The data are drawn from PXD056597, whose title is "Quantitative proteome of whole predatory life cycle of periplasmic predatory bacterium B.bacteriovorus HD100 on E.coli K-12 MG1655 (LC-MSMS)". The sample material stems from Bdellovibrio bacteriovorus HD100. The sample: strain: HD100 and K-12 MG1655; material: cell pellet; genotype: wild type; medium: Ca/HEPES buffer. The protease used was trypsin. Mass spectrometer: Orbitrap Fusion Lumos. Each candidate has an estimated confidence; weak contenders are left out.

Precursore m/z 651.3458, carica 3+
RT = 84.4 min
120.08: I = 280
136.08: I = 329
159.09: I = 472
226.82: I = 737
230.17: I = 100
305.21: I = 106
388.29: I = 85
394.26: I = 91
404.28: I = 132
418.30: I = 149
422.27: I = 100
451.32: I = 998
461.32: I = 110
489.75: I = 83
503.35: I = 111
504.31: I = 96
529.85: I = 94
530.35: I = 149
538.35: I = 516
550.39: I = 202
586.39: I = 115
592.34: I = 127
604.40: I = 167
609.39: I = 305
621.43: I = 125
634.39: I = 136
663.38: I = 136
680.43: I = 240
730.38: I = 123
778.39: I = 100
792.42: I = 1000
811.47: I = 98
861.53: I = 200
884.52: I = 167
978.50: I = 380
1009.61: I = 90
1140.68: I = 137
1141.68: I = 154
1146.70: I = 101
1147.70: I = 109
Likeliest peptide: (tmtpro)-TWAEWYMAASK(tmtpro)
How sure: firm
Alternative assignments: none found
Molecular formula: C79[13C]14H136N16[15N]4O23S | Calculated monoisotopic mass: 1951.0159 Da | Error: -0.2 ppm | Species: Bdellovibrio bacteriovorus | Neutral mass: 1951.016 Da | Residues whose order the peaks leave open: T1-W2
Peak assignments:
mz,ion
792.42,b4
451.32,y1
538.35,y2
159.09,imm W
978.50,b5
136.08,imm Y
609.39,y3
680.43,y4
663.38,b3
592.34,b2
305.21,intact tag
811.47,y5